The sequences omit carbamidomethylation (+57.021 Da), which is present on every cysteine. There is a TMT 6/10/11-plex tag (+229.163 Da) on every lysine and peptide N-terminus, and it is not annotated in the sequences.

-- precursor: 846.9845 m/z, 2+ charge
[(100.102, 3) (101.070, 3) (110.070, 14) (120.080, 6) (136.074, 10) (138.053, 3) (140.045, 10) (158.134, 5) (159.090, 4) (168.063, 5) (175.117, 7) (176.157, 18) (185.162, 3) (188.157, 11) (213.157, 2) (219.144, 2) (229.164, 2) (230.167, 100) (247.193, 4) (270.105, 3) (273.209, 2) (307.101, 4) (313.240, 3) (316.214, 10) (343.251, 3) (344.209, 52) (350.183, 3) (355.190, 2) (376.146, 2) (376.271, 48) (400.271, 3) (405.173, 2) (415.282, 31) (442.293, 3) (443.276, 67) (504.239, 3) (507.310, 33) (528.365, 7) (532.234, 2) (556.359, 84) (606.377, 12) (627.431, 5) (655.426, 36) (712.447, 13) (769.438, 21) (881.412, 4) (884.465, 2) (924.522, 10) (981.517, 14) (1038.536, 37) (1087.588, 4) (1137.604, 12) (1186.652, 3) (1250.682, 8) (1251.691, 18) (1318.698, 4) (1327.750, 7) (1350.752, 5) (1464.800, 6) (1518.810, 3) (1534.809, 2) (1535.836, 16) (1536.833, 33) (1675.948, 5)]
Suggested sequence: NVLVGPDYVMK
Confidence: 0.99
Next best: none
Modifications: only the fixed ones; Molecular formula: C72[13C]8H131N15[15N]2O20S; Calculated mass: 1691.9686 Da; Mass error: -8.4 ppm; Intensity explained: 73%; Neutral mass: 1691.954 Da
What each peak is: y1 +K (376.27), y2 +M (507.31), y3 +V (606.38), y4 +Y (769.44), y5 +D (884.47), y6 +P (981.52), y7 +G (1038.54), y8 +V (1137.60), y9 +L (1250.68), b1 +N (344.21), b2 +V (443.28), b3 +L (556.36), b4 +V (655.43), b5 +G (712.45), b7 +PD (924.52), b8 +Y (1087.59), b9 +V (1186.65), a1 (316.21), a2 (415.28), a3 (528.37), a4 (627.43), internal-VL-CO (185.16), internal-VL (213.16), internal-GPD (270.11), internal-PDY (376.15), immonium Y (136.07), whole tag (230.17)

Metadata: The sample analysed here came from Nematostella vectensis. Experimental condition: material: decellularized mesoglea (extracellular matrix). Enzyme used for proteolysis: trypsin. Tandem mass spectra were obtained on Q Exactive.